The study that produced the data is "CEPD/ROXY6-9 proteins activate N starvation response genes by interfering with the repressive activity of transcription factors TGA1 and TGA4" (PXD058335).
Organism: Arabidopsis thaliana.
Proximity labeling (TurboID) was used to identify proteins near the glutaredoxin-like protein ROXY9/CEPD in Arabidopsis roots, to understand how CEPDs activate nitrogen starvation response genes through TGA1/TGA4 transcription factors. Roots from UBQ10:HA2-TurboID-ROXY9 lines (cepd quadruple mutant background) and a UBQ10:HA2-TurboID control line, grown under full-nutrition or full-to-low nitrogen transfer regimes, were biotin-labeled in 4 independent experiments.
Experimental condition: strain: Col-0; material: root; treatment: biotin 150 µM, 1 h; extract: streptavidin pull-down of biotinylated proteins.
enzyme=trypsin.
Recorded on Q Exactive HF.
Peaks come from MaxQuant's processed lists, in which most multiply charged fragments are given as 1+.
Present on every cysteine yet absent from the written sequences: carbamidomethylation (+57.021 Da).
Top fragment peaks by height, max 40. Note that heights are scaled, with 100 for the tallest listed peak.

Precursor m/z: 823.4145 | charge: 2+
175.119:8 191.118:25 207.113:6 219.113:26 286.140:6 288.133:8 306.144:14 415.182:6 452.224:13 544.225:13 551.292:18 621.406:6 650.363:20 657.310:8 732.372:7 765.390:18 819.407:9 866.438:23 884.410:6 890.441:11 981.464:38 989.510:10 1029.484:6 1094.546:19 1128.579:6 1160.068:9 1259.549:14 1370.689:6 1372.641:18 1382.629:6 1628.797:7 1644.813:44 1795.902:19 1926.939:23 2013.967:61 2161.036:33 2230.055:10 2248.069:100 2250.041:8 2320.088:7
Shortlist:
* [Formyl]-SAVEEIVASPASAVCK	35%
* another sequence or form	65%
Precursor neutral mass: 1644.814 Da
Peaks accounted for: 544.23 b5, 890.44 y9, 989.51 y10, 819.41 y8, 657.31 b6, 732.37 y7, 415.18 b4, 286.14 b3